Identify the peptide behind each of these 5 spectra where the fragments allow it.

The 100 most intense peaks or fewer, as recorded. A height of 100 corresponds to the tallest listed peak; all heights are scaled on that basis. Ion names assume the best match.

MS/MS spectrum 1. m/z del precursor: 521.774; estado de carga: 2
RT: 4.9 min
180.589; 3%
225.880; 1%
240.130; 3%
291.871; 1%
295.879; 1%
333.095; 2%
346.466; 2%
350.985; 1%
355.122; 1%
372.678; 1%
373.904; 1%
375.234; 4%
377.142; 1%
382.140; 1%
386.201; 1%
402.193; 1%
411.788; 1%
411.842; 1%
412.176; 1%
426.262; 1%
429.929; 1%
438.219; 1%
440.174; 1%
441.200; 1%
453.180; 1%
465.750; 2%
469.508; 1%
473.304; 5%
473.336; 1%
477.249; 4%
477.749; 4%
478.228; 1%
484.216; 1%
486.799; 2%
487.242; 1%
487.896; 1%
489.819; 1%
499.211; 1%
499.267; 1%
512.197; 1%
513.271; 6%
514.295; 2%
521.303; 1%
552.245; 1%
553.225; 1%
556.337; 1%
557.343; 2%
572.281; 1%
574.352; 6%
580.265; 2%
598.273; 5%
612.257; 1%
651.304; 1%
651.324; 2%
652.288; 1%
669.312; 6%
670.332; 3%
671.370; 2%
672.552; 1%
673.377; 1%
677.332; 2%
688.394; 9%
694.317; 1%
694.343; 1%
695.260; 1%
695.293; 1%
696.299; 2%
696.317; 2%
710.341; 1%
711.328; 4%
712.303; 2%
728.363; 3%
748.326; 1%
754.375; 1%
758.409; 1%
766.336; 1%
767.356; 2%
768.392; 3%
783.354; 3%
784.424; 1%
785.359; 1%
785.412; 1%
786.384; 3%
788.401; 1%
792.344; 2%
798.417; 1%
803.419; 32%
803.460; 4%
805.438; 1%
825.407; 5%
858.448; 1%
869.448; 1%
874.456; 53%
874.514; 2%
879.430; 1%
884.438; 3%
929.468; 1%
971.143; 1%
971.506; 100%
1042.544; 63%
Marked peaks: b3 240.130; y4 473.304; y9-H2O^2 477.249; y9-H2O^2 13C 477.749; internal PADNT 499.211; b6-NH3 553.225; y5-H2O 556.337; y5 574.352; b7-H2O 651.304; b7-NH3 652.288; b7 669.312; y6-NH3 671.370; y6 688.394; b8-NH3 766.336; b8 783.354; y7-H2O 785.412; y7 803.419; y8 874.456; y9 971.506; precursor 1042.544
Candidates:
1. APADNTVNIK, very high, 99%
PTMs: none; Backbone bonds with an ion: 8 of 9; Precursor neutral mass: 1041.533 Da; Residues whose order the peaks leave open: I9-K10

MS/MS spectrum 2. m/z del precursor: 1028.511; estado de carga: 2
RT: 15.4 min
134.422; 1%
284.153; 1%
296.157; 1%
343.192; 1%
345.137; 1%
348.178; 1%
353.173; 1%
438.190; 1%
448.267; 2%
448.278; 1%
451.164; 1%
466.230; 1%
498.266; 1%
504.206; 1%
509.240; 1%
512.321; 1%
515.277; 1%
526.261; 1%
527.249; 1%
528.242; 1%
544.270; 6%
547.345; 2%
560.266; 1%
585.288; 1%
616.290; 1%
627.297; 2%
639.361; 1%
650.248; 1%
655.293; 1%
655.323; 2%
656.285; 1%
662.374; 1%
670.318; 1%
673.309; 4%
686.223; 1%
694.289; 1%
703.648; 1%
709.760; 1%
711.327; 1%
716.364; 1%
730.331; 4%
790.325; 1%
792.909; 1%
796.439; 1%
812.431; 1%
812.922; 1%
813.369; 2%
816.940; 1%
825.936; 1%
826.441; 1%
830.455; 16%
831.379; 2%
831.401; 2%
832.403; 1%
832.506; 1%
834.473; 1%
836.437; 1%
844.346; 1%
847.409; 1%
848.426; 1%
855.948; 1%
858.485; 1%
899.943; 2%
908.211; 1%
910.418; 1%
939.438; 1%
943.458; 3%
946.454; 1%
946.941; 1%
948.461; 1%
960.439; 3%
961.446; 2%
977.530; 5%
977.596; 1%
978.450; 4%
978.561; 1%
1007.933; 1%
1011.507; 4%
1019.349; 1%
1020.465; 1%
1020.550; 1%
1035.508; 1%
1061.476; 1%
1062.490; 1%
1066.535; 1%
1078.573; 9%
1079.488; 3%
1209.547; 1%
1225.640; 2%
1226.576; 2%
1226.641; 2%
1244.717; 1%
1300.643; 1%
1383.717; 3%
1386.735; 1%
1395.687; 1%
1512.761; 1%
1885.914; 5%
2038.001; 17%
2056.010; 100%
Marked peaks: internal SAEG 345.137; y4 448.278; b6-H2O 526.261; b6-NH3 527.249; b6 544.270; y5 547.345; internal PADVTT 585.288; b7-H2O 655.293; y12-NH3^2 655.323; b7-NH3 656.285; y6 662.374; b7 673.309; b8 730.331; b9-H2O 813.369; y8 830.455; b9 831.379; y17^2 899.943; y18^2 943.458; b10-H2O 960.439; b10-H2O 13C 961.446; y9 977.530; b10 978.450; b11-H2O 1061.476; y10 1078.573; b11 1079.488; b12-NH3 1209.547; y11 1225.640; b12 1226.576; y11 13C 1226.641; y13 1383.717; y14 1512.761; y18 1885.914; precursor 2056.010
Candidates:
1. GLSQSAEGTFTFPADVTTVK, very high, 99%
PTMs: none; Backbone bonds with an ion: 12 of 19; Precursor neutral mass: 2055.007 Da; Residues whose order the peaks leave open: G1-L2, Q4-A6, P13-A14, T17-K20

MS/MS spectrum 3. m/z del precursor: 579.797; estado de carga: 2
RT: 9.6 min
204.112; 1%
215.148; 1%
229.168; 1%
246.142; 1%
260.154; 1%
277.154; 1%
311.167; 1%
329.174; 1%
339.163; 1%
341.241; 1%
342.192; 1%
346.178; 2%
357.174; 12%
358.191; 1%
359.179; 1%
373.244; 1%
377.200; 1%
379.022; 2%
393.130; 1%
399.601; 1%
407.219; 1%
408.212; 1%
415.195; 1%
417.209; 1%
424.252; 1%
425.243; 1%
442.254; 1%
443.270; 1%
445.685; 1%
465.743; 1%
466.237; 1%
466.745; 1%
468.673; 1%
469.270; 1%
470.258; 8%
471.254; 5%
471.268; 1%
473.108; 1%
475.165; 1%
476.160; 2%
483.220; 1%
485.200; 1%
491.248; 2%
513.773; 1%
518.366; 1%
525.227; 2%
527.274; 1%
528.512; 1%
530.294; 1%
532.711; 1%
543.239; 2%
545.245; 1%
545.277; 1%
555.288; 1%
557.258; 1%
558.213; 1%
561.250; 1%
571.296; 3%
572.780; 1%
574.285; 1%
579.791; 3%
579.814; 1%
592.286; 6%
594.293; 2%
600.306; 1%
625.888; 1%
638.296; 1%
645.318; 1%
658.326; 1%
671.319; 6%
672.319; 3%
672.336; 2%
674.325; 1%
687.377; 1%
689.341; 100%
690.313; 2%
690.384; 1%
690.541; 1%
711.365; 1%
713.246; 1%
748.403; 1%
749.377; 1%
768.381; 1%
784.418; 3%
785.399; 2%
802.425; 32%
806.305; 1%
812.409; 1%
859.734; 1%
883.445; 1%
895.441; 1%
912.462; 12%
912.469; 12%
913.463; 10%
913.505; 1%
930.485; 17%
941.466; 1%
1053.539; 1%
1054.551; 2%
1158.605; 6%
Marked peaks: b3-H2O 339.163; b3 357.174; y3 377.200; y8^2 465.743; b4 470.258; y4 491.248; y9-NH3^2 513.773; internal PTNTE 543.239; y5-H2O 574.285; y5 592.286; y6 689.341; y7-H2O 784.418; y7-NH3 785.399; y7 802.425; b8 883.445; y8-H2O 912.469; y8 930.485
Candidates:
1. N[+0.9840]IQLPTNTEK, very high, 98%
PTMs: deamidation on N1; Backbone bonds with an ion: 7 of 9; Precursor neutral mass: 1157.579 Da; Residues whose order the peaks leave open: N1-I2, E9-K10

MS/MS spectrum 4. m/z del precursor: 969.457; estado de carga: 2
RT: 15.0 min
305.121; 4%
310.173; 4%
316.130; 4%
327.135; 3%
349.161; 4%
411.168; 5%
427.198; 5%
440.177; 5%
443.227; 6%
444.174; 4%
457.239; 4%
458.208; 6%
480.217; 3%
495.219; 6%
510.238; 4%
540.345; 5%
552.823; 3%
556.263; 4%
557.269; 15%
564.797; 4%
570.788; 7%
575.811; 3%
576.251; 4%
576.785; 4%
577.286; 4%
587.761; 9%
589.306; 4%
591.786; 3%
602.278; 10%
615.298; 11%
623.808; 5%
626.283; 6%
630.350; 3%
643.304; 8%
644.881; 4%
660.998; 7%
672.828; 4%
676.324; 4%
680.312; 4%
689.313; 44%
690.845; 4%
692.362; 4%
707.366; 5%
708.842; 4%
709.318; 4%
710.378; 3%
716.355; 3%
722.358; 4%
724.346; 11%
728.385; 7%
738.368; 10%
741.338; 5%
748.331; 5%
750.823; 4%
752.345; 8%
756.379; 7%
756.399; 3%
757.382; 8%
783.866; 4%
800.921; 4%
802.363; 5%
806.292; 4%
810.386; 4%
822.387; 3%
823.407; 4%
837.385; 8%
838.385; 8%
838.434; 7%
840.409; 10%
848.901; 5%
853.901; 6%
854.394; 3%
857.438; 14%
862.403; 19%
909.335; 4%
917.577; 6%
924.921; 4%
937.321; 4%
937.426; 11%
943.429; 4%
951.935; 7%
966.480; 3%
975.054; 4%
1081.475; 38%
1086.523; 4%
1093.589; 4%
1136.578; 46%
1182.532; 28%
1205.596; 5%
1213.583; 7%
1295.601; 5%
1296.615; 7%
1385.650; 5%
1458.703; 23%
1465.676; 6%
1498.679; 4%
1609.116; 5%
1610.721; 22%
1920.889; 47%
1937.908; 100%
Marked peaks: y2 310.173; b5 556.263; y4 602.278; b6-NH3 626.283; b6 643.304; y5 689.313; a7 728.385; b7-H2O 738.368; b7 756.379; b8-NH3 840.409; y15-NH3^2 853.901; b8 857.438; y15^2 862.403; y7 937.426; y9 1081.475; y10 1182.532; y11 1295.601; y11 13C 1296.615; y14 1610.721; precursor 1937.908
Candidates:
1. DVLNNSLTGSTFSYEYK, very high, 99%
PTMs: none; Backbone bonds with an ion: 10 of 16; Precursor neutral mass: 1936.899 Da; Residues whose order the peaks leave open: D1-V2, G9-S10, T11-F12, Y14-E15, Y16-K17

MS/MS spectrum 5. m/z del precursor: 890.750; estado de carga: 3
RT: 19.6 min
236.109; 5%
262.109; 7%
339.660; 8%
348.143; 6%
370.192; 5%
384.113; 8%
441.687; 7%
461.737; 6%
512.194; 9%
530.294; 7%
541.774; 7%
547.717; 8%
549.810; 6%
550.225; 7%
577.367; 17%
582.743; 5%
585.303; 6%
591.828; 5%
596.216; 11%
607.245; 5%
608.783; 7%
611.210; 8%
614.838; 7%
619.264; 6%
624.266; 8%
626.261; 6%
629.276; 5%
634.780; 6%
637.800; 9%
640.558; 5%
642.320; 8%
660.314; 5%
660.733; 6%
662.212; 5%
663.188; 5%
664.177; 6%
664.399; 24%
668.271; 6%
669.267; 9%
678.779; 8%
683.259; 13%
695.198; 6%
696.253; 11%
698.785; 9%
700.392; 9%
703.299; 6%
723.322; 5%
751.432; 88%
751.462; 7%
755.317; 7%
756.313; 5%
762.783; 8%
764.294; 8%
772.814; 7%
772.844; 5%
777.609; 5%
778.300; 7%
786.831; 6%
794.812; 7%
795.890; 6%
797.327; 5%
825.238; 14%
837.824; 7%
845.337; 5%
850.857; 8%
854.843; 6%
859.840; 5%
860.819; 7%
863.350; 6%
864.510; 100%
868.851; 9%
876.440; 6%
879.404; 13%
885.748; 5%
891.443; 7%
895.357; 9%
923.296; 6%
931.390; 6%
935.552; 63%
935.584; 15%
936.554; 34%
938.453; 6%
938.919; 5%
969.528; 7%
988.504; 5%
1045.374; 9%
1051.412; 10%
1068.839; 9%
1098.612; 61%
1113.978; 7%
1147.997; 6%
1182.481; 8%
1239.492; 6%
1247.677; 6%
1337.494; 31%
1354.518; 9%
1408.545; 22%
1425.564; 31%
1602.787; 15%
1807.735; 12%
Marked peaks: y10^2 549.810; y5 577.367; y11-NH3^2 614.838; y6 664.399; y7 751.432; b6-H2O 778.300; y8 864.510; y9 935.552; y9 13C 936.554; b9-NH3 1051.412; y10 1098.612; b10 1182.481; b11 1239.492; b12-NH3 1337.494; b12 1354.518; b13-NH3 1408.545; b13 1425.564; y15 1602.787
Candidates:
1. FQSW[+31.9898]TNNGTNGDAFYAISSFVIAK, moderate, 80%
2. other, very low, 20%
Precursor neutral mass: 2669.228 Da

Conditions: The sample was digested using trypsin. The peptide ions were fragmented by CID; the mass spectrometer was timsTOF Pro.